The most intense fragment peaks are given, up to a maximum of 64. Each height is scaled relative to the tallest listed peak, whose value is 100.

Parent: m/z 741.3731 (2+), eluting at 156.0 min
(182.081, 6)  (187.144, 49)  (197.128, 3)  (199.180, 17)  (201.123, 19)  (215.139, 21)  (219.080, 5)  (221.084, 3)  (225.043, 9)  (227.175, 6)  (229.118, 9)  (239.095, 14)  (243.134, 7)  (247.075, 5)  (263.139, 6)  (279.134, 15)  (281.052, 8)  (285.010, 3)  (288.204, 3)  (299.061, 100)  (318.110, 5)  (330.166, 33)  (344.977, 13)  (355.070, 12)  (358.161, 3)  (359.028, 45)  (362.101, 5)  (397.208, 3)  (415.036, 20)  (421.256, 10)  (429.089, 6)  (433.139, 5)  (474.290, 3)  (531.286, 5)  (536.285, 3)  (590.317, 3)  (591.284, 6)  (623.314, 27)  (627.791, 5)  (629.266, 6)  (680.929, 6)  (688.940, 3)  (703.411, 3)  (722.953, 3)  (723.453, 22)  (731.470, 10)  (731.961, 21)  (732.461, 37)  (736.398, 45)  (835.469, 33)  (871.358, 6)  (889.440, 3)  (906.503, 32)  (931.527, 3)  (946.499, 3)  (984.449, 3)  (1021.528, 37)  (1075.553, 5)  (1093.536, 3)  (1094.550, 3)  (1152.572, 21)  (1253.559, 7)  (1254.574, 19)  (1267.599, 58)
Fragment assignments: 421.256 -> y3; 536.285 -> y4; 623.314 -> y5; 736.398 -> y6; 835.469 -> y7; 906.503 -> y8; 1021.528 -> y9; 1152.572 -> y10; 1267.599 -> y11; 215.139 -> b2; 330.166 -> b3; 197.128 -> b2-H2O; 629.266 -> b6-H2O; 187.144 -> a2; 201.123 -> int(LS); 219.080 -> int(DM-CO); 229.118 -> int(LD); 247.075 -> int(DM); 318.110 -> int(MDA); 362.101 -> int(DMD); 433.139 -> int(DMDA)
Match: TLDMDAVLSDFVR
Match probability: 99%
Formula: C64H104N16O22S | Precursor error: +5.7 ppm | Cleavages seen: 9 of 12 | Order taken from the database: T1-L2, F11-R13

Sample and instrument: The sample is from Homo sapiens. Recorded for this sample: run type: fraction series; material: cell lysate tryptic digest; method: 2D SCX-RP UHPLC-MS/MS, long gradients; fraction: SCX 10 mM salt step. Fragmentation used: HCD.